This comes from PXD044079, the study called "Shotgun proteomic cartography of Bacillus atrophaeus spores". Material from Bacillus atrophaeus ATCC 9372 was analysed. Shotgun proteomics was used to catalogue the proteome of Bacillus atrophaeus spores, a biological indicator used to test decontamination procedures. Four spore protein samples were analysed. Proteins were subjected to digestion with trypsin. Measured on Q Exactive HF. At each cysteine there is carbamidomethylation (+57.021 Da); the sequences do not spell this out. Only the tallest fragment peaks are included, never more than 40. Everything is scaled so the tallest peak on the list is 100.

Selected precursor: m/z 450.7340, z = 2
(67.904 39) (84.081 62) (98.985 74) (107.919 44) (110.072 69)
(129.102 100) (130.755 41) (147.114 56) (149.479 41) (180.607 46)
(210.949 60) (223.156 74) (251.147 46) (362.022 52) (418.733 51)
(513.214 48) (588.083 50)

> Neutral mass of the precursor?
A neutral mass of 899.453 Da follows from (m/z − 1.00728) × 2.

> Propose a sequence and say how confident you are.
HIM(+15.99)DIQK [0.98]

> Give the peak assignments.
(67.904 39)[?] (84.081 62)[imm(K-NH3)] (98.985 74)[?] (107.919 44)[?] (110.072 69)[imm(H)]
(129.102 100)[y1-H2O] (130.755 41)[?] (147.114 56)[y1] (149.479 41)[?] (180.607 46)[?]
(210.949 60)[?] (223.156 74)[a2] (251.147 46)[b2] (362.022 52)[?] (418.733 51)[parent-CH4SO++]
(513.214 48)[b4] (588.083 50)[?]

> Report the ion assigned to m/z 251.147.
For m/z 251.147, the assignment is b2: the first 2 residues (HI), charge 1+.

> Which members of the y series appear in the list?
y1.

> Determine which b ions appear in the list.
b2 and b4.

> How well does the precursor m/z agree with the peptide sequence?
Since the calculated m/z is 450.7340, the error works out to 0.0 ppm.